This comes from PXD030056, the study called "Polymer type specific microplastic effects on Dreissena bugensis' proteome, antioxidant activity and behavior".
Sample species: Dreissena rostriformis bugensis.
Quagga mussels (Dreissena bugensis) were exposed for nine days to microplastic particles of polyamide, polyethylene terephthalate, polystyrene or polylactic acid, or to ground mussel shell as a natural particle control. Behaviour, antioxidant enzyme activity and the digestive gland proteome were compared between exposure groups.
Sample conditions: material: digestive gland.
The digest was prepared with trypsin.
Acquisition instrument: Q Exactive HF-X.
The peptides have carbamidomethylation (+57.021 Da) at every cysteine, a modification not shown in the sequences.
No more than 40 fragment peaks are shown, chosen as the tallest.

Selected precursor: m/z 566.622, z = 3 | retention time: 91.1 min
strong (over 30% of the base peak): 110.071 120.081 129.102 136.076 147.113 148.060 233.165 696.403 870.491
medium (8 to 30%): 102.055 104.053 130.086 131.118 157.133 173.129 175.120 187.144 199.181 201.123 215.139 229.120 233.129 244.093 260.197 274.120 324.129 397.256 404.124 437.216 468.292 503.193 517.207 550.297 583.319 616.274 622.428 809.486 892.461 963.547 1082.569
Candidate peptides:
#1 ICDQVSDAILDAHLK (0.99)
PTMs: only the fixed ones
Calculated monoisotopic mass: 1696.8454 Da
Intensity explained: 41%
Cleavages seen: 10 of 14
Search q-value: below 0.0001
Source protein: S-adenosylmethionine synthase (DPMN_024154, A0A9D4RC16)
Location: 53-67
Residues the ladder does not order: I1-C2, D3-Q4, S6-A8
Peak identities: 110.071 H immonium; 129.102 y1-H2O; 130.086 y1-NH3; 147.113 y1; 260.197 y2; 274.120 b2; 324.129 internal DAH; 397.256 y3; 404.124 internal CDQ; 437.216 internal LDAH; 468.292 y4; 503.193 internal CDQV; 517.207 b4; 583.319 y5; 616.274 b5; 696.403 y6; 809.486 y7